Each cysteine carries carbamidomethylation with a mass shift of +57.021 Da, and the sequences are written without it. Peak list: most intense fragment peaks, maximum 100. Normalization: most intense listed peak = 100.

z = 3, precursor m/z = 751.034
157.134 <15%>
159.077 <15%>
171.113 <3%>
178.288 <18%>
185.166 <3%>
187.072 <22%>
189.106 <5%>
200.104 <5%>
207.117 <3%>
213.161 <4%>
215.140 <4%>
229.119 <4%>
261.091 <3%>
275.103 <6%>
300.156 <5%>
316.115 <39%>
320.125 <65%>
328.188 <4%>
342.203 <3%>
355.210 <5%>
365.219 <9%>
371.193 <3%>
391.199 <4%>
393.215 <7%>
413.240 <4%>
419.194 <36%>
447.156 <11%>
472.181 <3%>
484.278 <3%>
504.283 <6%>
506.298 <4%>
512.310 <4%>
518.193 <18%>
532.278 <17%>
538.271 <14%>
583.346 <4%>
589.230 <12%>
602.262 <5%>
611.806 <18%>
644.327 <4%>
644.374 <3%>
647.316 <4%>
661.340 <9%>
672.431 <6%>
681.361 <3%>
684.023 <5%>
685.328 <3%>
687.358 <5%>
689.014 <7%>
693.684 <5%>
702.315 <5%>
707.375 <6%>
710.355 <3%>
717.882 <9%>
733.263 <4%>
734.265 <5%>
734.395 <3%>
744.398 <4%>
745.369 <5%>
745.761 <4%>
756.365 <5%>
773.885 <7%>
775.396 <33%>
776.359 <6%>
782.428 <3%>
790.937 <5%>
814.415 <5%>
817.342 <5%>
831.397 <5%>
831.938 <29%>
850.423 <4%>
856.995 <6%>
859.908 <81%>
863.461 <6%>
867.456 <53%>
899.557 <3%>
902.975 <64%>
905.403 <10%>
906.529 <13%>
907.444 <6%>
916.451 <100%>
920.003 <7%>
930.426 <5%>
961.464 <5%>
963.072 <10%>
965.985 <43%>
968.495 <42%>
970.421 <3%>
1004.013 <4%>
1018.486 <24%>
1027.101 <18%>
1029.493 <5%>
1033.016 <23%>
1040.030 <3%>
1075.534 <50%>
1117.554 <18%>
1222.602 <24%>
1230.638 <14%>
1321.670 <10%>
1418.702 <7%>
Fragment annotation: 687.358 = y6, 850.423 = y7, 1075.534 = y9, 538.271 = y9 2+, 1222.602 = y10, 611.806 = y10 2+, 1321.670 = y11, 661.340 = y11 2+, 717.882 = y12 2+, 775.396 = y13 2+, 831.938 = y14 2+, 867.456 = y15 2+, 902.975 = y16 2+, 968.495 = y17 2+, 1033.016 = y18 2+, 689.014 = y18 3+, 187.072 = b2, 316.115 = b3, 447.156 = b4, 518.193 = b5, 589.230 = b6, 702.315 = b7, 817.342 = b8, 930.426 = b9, 1029.493 = b10, 961.464 = y8-NH3, 159.077 = a2, 185.166 = int. IV-CO, 200.104 = int. AQ, 213.161 = int. IV, 229.119 = int. LD, 261.091 = int. EM, 300.156 = int. ALD, 328.188 = int. DIV, 342.203 = int. LDI, 371.193 = int. AALD, 413.240 = int. ALDI
Proposed peptide: DAEMAALDIVFPQYGFAQHK
How sure: 0.98
Monoisotopic mass: 2250.0779 Da
Explained intensity: 45%
Bond coverage: 12 of 19
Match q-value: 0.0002
Protein: Ribonuclease HII (rnhB, Q8X8X6)
Organism: Escherichia coli

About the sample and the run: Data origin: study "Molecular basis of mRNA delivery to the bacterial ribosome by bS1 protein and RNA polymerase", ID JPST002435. The origin of the sample is Escherichia coli. Sample conditions: fraction: peptide SEC fraction 8. The protein sample was treated with trypsin for digestion. Fragmentation by HCD; spectra measured on Orbitrap Fusion Lumos.